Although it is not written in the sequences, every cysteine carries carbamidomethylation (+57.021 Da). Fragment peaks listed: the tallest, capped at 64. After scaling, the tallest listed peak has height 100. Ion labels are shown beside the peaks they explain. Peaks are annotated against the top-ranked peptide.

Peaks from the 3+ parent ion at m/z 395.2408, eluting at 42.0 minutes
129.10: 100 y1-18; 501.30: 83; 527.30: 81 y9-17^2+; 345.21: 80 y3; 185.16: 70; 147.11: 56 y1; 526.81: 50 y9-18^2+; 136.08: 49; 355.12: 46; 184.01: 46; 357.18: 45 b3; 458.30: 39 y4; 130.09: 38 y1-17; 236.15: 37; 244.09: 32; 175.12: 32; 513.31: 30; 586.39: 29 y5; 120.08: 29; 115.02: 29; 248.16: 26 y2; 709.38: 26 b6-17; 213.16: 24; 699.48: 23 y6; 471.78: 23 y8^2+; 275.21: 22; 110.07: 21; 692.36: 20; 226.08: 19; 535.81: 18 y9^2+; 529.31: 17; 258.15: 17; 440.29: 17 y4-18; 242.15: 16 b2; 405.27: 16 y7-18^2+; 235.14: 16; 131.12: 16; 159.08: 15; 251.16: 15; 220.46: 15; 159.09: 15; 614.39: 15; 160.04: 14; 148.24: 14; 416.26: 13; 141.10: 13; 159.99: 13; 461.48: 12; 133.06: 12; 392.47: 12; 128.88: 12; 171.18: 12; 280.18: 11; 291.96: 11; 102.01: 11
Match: LQDQLKLPTK
P(correct): 99%
Not ruled out: none in contention
PTMs: none
Formula: C53H94N14O16
Calculated mass: 1182.6972 Da
Explained intensity: 43%
Bonds covered: 9 of 9
Precursor neutral mass: 1182.701 Da
Residues the ladder does not order: none

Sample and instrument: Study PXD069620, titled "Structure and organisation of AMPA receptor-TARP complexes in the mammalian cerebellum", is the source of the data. The material is from Sus scrofa domesticus. Native AMPA receptor complexes were purified from pig cerebellar synaptosomes with a GluA4-selective nanobody and analysed by label-free semi-quantitative proteomics to define core subunit and auxiliary subunit (TARP) composition. Triplicate purifications compared digitonin solubilisation, solubilisation with LMNG, and digitonin solubilisation after immunodepletion of GluA2. Synaptosomes were solubilised in digitonin or LMNG, with optional anti-GluA2 pre-depletion, then GluA4 complexes were purified by nanobody. Eluates were reduced, alkylated and trypsin-digested, then desalted on stage tips. Nano-LC C18 Q Exactive Plus DDA top15; MaxQuant LFQ/iBAQ. Digestion enzyme: trypsin. Mass spectrometer Q Exactive Plus, fragmentation HCD.